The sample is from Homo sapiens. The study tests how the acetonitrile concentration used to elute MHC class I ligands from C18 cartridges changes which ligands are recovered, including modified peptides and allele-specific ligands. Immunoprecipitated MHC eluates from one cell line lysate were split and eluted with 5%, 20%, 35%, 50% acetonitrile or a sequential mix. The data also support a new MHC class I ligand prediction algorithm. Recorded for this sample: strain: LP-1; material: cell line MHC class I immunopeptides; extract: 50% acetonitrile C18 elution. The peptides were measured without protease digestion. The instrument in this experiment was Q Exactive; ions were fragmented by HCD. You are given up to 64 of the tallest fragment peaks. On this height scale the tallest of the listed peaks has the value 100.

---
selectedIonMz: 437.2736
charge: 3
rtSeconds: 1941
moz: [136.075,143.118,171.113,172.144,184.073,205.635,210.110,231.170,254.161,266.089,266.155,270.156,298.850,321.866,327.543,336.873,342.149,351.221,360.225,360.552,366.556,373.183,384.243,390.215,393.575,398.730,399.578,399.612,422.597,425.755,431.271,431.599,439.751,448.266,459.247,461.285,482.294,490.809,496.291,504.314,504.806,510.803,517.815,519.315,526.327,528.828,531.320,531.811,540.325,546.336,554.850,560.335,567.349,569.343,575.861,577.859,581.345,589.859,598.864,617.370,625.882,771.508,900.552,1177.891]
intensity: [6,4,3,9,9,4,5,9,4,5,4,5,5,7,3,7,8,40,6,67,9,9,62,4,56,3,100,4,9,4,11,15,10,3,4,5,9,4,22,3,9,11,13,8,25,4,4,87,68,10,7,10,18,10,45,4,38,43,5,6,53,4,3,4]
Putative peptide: RPRETRVIAVL
Confidence: almost certain, 99%
Molecular formula: C57H104N20O15
Calculated monoisotopic mass: 1308.7990 Da
Precursor mass error: -0.0 ppm
Explained intensity: 34%
Peaks accounted for: 205.635 -> b3²⁺ | 231.170 -> y2 | 254.161 -> b2 | 270.156 -> b4²⁺ | 390.215 -> b6-NH3²⁺ | 398.730 -> b6²⁺ | 431.271 -> precursor-H2O³⁺ | 431.599 -> precursor-NH3³⁺ | 439.751 -> b7-NH3²⁺ | 448.266 -> b7²⁺ | 496.291 -> b8-NH3²⁺ | 504.806 -> b8²⁺ | 528.828 -> y9²⁺ | 531.320 -> b9-H2O²⁺ | 531.811 -> b9-NH3²⁺ | 540.325 -> b9²⁺ | 581.345 -> b10-NH3²⁺ | 589.859 -> b10²⁺ | 771.508 -> y7 | 900.552 -> y8